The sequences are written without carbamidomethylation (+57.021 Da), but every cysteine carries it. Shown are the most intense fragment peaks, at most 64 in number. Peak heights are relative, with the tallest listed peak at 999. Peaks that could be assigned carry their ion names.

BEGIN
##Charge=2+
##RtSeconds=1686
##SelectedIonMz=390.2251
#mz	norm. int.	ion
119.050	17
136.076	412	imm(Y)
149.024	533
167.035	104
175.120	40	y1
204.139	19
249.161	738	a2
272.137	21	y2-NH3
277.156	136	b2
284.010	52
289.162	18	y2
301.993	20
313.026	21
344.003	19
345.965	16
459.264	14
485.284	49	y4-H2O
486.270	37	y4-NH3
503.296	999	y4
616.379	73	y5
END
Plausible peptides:
* YLITNR	60%
* YILTNR	30%

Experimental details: Material from Homo sapiens was analysed. Protein digestion was performed with trypsin. Ions fragmented via HCD.